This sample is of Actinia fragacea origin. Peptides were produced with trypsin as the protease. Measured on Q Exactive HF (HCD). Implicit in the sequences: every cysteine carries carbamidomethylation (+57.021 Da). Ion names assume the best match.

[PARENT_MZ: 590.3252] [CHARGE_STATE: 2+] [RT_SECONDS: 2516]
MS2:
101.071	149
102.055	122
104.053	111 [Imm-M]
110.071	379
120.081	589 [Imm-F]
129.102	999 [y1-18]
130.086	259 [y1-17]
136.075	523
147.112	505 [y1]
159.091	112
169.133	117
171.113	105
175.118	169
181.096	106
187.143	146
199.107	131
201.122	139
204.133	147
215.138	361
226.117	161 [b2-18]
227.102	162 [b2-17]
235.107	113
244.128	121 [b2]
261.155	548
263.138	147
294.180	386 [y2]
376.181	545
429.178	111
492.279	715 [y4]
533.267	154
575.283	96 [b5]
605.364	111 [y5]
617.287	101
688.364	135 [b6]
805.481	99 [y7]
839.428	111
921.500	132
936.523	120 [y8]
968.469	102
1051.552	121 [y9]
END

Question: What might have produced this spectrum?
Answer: KDMSIIPTFK
Confidence in the match: secure
Alternatives: none

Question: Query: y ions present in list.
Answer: y1, y2, y4, y5, y7, y8 and y9.

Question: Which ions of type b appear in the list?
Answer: b2, b5 and b6.